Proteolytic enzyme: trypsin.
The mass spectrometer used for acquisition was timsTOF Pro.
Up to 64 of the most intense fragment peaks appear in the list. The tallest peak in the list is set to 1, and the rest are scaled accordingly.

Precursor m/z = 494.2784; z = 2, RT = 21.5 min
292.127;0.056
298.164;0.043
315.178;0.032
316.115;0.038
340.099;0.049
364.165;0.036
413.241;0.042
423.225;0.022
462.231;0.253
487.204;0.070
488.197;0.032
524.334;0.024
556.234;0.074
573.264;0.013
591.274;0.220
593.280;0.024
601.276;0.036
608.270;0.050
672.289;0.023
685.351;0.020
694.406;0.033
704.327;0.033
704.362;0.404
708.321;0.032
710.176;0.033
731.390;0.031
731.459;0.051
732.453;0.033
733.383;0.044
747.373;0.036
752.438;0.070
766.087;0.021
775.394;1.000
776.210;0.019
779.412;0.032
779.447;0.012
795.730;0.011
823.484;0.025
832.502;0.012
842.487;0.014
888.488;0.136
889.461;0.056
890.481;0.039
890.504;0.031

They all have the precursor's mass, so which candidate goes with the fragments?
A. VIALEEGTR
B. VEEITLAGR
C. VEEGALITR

Answer: A

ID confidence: secure
Labelled peaks: {"315.178": "y3-H2O", "316.115": "int EEG", "462.231": "y4", "573.264": "y5-H2O", "591.274": "y5", "704.362": "y6", "775.394": "y7", "888.488": "y8"}